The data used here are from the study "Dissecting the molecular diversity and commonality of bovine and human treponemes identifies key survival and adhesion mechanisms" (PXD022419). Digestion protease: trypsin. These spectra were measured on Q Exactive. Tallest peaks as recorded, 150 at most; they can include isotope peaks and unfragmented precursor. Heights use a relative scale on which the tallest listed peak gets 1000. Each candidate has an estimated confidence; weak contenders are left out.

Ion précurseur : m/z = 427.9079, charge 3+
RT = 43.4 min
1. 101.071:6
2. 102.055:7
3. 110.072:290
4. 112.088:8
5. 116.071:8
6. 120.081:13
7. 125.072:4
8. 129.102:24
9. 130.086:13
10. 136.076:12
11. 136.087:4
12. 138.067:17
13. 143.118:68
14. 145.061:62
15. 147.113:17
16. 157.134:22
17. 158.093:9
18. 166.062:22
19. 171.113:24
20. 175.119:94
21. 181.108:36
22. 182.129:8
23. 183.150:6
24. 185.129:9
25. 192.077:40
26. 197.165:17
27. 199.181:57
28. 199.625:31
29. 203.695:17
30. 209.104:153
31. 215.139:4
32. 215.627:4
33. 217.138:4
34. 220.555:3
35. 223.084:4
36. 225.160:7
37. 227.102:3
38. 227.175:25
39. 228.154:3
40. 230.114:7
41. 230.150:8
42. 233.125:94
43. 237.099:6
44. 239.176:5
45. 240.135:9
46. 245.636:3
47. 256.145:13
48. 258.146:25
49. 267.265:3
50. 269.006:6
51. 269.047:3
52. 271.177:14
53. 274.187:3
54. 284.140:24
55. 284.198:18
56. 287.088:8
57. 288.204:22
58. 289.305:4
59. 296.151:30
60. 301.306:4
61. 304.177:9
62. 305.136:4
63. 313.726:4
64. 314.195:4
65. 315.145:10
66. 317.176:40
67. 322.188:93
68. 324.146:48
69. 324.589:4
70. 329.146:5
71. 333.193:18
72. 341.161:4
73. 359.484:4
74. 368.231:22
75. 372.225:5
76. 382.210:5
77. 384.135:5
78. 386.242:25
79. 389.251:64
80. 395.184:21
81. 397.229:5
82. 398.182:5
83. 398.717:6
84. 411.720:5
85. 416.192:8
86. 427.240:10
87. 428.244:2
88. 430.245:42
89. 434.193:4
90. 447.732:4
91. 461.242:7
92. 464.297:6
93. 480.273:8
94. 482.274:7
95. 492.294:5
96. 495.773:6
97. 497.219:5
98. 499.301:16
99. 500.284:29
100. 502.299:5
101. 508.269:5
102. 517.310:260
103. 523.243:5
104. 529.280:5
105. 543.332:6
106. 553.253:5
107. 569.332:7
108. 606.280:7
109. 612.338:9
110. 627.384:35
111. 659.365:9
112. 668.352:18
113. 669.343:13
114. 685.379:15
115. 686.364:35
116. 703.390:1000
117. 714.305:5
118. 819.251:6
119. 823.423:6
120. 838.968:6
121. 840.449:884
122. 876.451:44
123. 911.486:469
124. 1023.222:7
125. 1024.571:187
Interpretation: SGIIAHWQTLR [99%]
Mods: none | Elemental formula: C58H92N18O15 | Monoisotopic mass: 1280.6990 Da | Matched intensity: 82% | From protein: tRNA uridine 5-carboxymethylaminomethyl modification enzyme MnmG (mnmG, A0A0B7H0N6) | Location: 489-499 | Neutral mass: 1280.702 Da | Order not shown by the fragments: S1-G2
Identified fragments:
  175.119 y1
  288.204 y2
  389.251 y3
  517.310 y4
  703.390 y5
  840.449 y6
  911.486 y7
  1024.571 y8
  569.332 y9(2+)
  145.061 b2
  258.146 b3
  158.093 y1-NH3
  271.177 y2-NH3
  372.225 y3-NH3
  499.301 y4-H2O
  500.284 y4-NH3
  685.379 y5-H2O
  686.364 y5-NH3
  823.423 y6-NH3
  411.720 y6-H2O(2+)
  447.732 y7-NH3(2+)
  240.135 b3-H2O
  230.150 a3
  143.118 int GI-CO
  157.134 int IA-CO
  171.113 int GI
  181.108 int AH-CO
  185.129 int IA
  199.181 int II-CO
  209.104 int AH
  215.139 int TL
  227.175 int II
  230.114 int QT
  284.198 int GII
  296.151 int HW-CO
  315.145 int WQ
  322.188 int IAH
  324.146 int HW
  395.184 int AHW
  398.182 int WQT-H2O
  416.192 int WQT
  508.269 int IAHW
  523.243 int AHWQ
  529.280 int WQTL
  553.253 int HWQT
  101.071 imm. Q
  110.072 imm. H
  112.088 imm. R-NH3